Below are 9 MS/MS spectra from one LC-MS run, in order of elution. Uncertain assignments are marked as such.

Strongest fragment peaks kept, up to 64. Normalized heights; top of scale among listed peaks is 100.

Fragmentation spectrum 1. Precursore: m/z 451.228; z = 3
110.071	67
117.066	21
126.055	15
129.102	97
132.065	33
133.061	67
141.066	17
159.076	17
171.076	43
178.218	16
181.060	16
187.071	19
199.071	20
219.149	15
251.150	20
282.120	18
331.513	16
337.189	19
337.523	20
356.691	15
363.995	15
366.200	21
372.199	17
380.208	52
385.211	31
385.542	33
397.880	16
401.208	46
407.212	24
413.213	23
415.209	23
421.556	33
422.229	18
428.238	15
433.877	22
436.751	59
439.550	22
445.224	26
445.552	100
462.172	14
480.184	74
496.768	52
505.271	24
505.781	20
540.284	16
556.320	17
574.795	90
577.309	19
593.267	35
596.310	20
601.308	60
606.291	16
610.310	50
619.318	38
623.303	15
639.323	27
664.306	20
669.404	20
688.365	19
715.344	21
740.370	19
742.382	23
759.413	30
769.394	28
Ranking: not identified

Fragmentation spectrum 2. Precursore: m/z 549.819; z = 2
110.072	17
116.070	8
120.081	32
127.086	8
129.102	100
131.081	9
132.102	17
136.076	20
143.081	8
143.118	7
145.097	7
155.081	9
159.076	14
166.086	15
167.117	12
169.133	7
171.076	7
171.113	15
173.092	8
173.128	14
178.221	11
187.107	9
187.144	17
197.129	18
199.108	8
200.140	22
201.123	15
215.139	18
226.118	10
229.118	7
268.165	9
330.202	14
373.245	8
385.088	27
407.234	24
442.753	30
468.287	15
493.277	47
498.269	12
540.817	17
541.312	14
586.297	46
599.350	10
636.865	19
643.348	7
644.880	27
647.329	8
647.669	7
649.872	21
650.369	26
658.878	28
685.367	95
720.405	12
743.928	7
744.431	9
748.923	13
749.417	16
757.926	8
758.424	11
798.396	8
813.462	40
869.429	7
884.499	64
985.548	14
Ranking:
#1 LTAKVFRTY (fairly high)
Formula: C52H83N13O13
Theoretical neutral mass: 1097.6233 Da
Cleavages seen: 5 of 8
Peak labels: imm(F) (120.08); imm(Y) (136.08); int(TA-CO) (145.10); int(TA-H2O) (155.08); int(TA) (173.09); a(2) (187.14); b(2)-H2O (197.13); int(AK) (200.14); b(2) (215.14); b(3)-H2O (268.17); y(6) 2+ (407.23); y(7) 2+ (442.75); y(8) 2+ (493.28); p-H2O 2+ (540.82); y(4) (586.30); y(5) (685.37); y(6) (813.46); y(7) (884.50); y(8) (985.55)

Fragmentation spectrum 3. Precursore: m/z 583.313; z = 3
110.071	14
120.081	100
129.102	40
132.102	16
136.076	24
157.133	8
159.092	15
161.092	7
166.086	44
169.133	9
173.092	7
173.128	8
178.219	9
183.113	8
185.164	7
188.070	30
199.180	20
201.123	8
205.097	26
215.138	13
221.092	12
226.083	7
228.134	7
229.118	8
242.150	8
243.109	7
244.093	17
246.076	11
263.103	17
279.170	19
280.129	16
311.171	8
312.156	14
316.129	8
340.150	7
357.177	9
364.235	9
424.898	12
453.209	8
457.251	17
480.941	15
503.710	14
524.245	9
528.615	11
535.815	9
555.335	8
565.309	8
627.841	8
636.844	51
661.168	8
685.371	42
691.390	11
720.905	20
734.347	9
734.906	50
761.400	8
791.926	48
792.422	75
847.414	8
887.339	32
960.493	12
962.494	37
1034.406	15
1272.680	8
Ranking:
#1 SDLHAHKLRVDPVNF (fairly high)
Formula: C78H122N24O22
Theoretical neutral mass: 1746.9166 Da
Cleavages seen: 6 of 14
Peak labels: imm(H) (110.07); imm(F) (120.08); y(1) (166.09); y(2)-NH3 (263.10); y(2) (280.13); int(PVN) (311.17); int(VDP) (312.16); b(4) (453.21); b(5) (524.25); b(11)-H2O 2+ (627.84); b(11) 2+ (636.84); b(12) 2+ (685.37); b(13) 2+ (734.91); b(14) 2+ (791.93); b(14) 2+ M+1 (792.42); b(11) (1272.68)

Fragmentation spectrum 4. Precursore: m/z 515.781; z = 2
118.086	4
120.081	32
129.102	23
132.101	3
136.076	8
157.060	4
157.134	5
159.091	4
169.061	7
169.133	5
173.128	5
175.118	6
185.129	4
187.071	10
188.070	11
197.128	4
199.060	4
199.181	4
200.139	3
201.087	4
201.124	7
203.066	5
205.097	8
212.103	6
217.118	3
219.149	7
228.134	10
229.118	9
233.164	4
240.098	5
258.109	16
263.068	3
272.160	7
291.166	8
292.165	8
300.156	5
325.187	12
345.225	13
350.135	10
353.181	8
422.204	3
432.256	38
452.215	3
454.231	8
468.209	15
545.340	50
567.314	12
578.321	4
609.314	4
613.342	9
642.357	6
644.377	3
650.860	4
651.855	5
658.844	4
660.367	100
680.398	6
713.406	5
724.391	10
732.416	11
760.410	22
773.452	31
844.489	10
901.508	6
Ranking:
#1 EGALDLSGLR (high)
Formula: C43H75N13O16
Theoretical neutral mass: 1029.5455 Da
Cleavages seen: 8 of 9
Protein match: Phosphoenolpyruvate carboxykinase [GTP], mitochondrial (PCK2, Q16822)
Peak labels: int(AL-CO) (157.13); b(2)-H2O (169.06); int(LS-CO) (173.13); y(1) (175.12); int(AL) (185.13); b(2) (187.07); int(LS) (201.12); int(LD) (229.12); b(3)-H2O (240.10); b(3) (258.11); int(ALD) (300.16); y(3) (345.23); b(4)-H2O (353.18); y(4) (432.26); b(5)-H2O (468.21); y(5) (545.34); y(6)-H2O (642.36); y(6) (660.37); y(7) (773.45); y(8) (844.49); y(9) (901.51)

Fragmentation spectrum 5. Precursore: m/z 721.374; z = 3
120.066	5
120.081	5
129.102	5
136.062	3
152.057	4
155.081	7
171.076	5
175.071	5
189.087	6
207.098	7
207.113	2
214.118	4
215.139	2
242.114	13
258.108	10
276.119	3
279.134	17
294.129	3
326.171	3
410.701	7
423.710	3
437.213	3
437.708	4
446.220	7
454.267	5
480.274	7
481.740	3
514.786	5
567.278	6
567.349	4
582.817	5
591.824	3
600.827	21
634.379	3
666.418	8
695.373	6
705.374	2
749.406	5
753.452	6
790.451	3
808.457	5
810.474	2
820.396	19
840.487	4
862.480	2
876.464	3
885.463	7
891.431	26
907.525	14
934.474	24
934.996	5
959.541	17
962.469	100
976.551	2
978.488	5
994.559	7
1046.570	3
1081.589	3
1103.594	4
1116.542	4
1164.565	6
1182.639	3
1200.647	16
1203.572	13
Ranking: unknown

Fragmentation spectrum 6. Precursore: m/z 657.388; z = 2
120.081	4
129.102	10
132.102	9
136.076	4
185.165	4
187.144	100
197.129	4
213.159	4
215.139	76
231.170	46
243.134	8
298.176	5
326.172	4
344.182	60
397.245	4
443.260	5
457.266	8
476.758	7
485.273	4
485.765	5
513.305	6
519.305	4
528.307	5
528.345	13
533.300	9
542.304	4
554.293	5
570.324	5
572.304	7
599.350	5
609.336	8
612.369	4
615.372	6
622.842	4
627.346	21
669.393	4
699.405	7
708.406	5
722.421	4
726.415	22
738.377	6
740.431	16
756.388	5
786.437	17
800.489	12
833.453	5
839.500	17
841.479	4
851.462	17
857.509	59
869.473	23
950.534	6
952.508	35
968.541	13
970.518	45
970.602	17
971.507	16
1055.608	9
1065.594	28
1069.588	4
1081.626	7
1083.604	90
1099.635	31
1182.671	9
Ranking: unassigned

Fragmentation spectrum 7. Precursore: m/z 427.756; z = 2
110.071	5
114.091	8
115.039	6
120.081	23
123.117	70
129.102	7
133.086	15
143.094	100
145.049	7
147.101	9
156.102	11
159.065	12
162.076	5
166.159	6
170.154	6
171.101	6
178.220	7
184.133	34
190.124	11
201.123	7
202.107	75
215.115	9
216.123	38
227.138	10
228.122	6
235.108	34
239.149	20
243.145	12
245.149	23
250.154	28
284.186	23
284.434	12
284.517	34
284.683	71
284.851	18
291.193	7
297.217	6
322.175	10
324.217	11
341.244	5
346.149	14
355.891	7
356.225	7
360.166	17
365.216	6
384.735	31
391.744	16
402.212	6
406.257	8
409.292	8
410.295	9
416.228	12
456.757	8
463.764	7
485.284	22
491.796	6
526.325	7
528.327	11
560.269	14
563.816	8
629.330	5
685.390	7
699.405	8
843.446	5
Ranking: not identified

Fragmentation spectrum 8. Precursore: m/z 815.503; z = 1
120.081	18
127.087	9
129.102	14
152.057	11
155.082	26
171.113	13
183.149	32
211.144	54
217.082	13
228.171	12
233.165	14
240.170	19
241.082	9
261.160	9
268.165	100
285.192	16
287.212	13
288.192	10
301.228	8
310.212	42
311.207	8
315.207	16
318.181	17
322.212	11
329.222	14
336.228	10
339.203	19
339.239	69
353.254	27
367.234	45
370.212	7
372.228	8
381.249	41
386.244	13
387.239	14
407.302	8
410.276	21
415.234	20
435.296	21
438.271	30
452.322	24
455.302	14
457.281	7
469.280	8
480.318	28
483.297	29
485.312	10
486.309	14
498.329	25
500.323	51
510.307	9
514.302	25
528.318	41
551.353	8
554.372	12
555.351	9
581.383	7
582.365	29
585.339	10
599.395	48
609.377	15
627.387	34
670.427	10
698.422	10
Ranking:
#1 FLGPLVAV (fairly high)
Formula: C41H66N8O9
Theoretical neutral mass: 814.4953 Da
Cleavages seen: 6 of 7
Protein match: C5a anaphylatoxin chemotactic receptor 2 (C5AR2, Q9P296)
Peak labels: imm(F) (120.08); y(2)-H2O (171.11); a(2) (233.17); b(2) (261.16); y(3) (288.19); b(3) (318.18); a(4) (387.24); b(4) (415.23); y(5) (498.33); a(5) (500.32); b(5)-H2O (510.31); b(5) (528.32); y(6) (555.35); a(6) (599.40); b(6)-H2O (609.38); b(6) (627.39); a(7) (670.43); b(7) (698.42)

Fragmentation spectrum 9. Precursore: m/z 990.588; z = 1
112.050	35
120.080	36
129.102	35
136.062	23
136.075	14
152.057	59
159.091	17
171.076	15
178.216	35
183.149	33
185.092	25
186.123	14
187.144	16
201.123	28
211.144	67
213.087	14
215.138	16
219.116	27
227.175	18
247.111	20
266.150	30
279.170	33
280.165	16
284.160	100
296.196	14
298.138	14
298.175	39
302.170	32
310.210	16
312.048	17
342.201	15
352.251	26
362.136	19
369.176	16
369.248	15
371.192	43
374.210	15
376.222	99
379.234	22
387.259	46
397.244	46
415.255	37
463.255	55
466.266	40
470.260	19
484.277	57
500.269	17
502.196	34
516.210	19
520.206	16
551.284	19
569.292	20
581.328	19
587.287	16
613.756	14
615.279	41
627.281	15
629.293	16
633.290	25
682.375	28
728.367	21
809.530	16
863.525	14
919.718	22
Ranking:
#1 LSTIISPLF (fairly high)
Formula: C48H79N9O13
Theoretical neutral mass: 989.5797 Da
Cleavages seen: 6 of 8
Protein match: Serine/threonine-protein kinase 24 (STK24, Q9Y6E0)
Peak labels: imm(F) (120.08); b(2) (201.12); y(2) (279.17); int(ISP-H2O) (280.17); int(ISP) (298.18); b(3) (302.17); y(3) (376.22); a(4) (387.26); b(4)-H2O (397.24); b(4) (415.26); y(4) (463.26)

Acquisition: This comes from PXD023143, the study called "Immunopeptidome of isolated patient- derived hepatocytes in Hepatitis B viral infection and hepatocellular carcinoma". Sample source (organism): Homo sapiens. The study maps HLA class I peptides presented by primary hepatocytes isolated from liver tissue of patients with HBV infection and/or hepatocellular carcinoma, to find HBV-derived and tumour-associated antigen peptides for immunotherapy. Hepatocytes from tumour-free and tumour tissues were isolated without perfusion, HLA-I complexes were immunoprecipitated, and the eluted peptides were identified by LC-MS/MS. The sample: extract: HLA-I bound peptides (immunoprecipitation). The analysis was done without digesting the sample with a protease. Measured on Orbitrap Fusion Lumos (HCD).